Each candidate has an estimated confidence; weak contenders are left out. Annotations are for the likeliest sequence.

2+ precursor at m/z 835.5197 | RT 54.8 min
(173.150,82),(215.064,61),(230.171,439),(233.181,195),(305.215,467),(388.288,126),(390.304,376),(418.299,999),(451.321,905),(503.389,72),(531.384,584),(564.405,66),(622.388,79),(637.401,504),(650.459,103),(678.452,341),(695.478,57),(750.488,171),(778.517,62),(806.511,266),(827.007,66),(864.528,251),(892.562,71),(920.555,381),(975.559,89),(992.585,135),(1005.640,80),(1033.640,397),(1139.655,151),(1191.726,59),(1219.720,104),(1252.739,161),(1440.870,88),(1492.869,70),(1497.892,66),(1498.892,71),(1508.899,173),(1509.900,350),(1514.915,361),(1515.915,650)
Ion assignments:
305.215	whole tag
390.304	a1
418.299	b1
451.321	y1
503.389	a2
531.384	b2
637.401	y2
650.459	a3
678.452	b3
750.488	y3
778.517	a4
806.511	b4
827.007	prec-NH3 2+
864.528	y4
892.562	a5
920.555	b5
975.559	y5-NH3
992.585	y5
1005.640	a6
1033.640	b6
1139.655	y6
1191.726	a7
1219.720	b7
1252.739	y7
Leading candidate: (tmtpro)-LLFQNLWK(tmtpro)
Estimated confidence: 0.99
Modifications: a TMTpro tag on the N-terminus and a TMTpro tag on K8 | Precursor mass error: +2.2 ppm | Bond coverage: 7 of 7 | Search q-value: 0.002 | Protein's organism: Homo sapiens

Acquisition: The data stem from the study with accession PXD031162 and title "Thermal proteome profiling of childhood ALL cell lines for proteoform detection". In terms of species, the sample is from Homo sapiens. The sample: material: cells; health: childhood B cell precursor acute lymphoblastic leukemia; extract: soluble protein after heat treatment; fraction: 56. The digesting enzyme was trypsin. Spectra were recorded on Q Exactive HF using HCD fragmentation.